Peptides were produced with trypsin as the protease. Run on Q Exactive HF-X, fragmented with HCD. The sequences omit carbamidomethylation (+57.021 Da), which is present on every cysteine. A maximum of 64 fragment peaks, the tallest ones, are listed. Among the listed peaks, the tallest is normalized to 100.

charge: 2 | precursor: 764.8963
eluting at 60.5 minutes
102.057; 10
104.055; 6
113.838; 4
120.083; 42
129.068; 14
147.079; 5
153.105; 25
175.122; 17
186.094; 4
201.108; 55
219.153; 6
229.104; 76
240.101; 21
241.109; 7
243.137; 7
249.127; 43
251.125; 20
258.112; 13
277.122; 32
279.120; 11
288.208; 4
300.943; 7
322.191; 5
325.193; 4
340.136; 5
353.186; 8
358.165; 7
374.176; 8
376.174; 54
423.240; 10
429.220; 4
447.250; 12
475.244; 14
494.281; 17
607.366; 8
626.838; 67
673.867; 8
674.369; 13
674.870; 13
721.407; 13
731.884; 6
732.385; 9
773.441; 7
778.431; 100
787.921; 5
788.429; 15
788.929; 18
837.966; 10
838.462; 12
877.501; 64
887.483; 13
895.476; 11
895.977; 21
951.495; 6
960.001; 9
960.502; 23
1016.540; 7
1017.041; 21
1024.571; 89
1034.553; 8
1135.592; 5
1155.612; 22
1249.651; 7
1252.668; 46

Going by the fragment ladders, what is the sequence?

The precursor's neutral mass is 1527.778 Da, given m/z 764.8963 and charge 2+.

Starting from water plus a proton (19.018), the y series reads from the C-terminus:
y1 175.122: +156.104 = R
y2 322.191: +147.069 = F
y3 423.240: +101.049 = T
y4 494.281: +71.041 = A
y5 607.366: +113.085 = L/I
y6 721.407: +114.041 = N
y7 778.431: +57.024 = G
y8 877.501: +99.070 = V
y9 1024.571: +147.070 = F
y10 1155.612: +131.041 = M
y11 1252.668: +97.056 = P
Remaining mass between the last y ion and MH+: 276.12 = a gap consistent with E + F

b series, read from the N-terminus, starting from a proton (1.007):
b2 277.122: +276.115 = a gap consistent with E + F
b3 374.176: +97.054 = P

Combined: [276.115 Da]PMFVGNLATFR. These steps give only the mass of each gap. L stands for leucine or isoleucine, which have the same mass.

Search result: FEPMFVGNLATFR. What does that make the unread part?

FE weighs 276.111, for the gap of 276.115.
Peptide mass: 1527.754 Da (calculated).

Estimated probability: 0.99
Peaks accounted for: 778.431 y7; 1024.571 y9; 229.104 internal PM; 626.838 y11^2+; 877.501 y8; 201.108 internal PM-28; 376.174 internal PMF; 1252.668 y11; 249.127 a2; 120.083 F immonium; 277.122 b2; 1155.612 y10; 251.125 internal MF-28; 175.122 y1; 494.281 y4; 475.244 internal PMFV; 721.407 y6; 279.120 internal MF; 102.057 E immonium; 423.240 y3; 607.366 y5; 374.176 b3; 104.055 M immonium; 322.191 y2